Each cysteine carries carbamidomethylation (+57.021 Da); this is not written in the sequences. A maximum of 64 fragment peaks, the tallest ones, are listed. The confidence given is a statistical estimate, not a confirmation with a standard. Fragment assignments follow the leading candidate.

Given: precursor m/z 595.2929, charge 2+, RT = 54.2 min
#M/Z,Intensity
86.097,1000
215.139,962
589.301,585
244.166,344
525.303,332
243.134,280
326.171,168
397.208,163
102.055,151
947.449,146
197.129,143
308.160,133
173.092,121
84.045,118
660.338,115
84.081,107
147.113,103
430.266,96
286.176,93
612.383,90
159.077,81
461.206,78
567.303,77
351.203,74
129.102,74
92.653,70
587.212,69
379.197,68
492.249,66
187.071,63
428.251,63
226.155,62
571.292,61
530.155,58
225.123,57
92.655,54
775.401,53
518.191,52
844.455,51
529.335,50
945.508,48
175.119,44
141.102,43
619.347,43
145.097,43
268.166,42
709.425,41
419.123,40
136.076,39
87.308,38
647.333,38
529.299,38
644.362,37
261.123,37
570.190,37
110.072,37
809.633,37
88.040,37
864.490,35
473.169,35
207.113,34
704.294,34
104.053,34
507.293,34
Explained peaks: E-H2O immonium = 84.045 | K-NH3 immonium = 84.081 | L/I immonium = 86.097 | D immonium = 88.040 | E immonium = 102.055 | M immonium = 104.053 | y1-H2O = 129.102 | y1 = 147.113 | internal EG-CO = 159.077 | internal EG = 187.071 | internal VP = 197.129 | a2 = 215.139 | b2-H2O = 225.123 | y2-H2O = 226.155 | b2 = 243.134 | y2 = 244.166 | internal VSV-H2O = 268.166 | internal VSV = 286.176 | y7-H2O 2+ = 379.197 | internal GDMD = 419.123 | y4 = 430.266 | y5 = 529.335 | y6 = 644.362 | y7 = 775.401 | y9 = 947.449
Leading candidate: LEGDMDVSVPK
How sure: 99%
Runners-up: none
Modified residues: none | Mass error: +1.4 ppm | Cleavages seen: 7 of 10 | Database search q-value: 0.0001 | Source protein: AHNAK nucleoprotein (AHNAK, A0A671VWS5) | Taxon: Sparus aurata | Order not shown by the fragments: L1-E2, G3-D4, S8-V9
Another precursor seems to contribute: EITALAPPTM[+15.9949]K, 2+, precursor 594.32. Ions: y4 = 492.249 | y5 = 589.301 | y6 = 660.338 | y8 = 844.455 | y9 = 945.508

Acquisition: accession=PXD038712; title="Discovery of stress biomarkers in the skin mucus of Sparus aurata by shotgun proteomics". Organism of origin: Sparus aurata. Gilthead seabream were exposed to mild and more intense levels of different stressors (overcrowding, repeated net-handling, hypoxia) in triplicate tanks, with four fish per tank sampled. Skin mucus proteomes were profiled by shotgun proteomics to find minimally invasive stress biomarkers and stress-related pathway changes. The digestion used trypsin. Acquisition instrument: Q Exactive.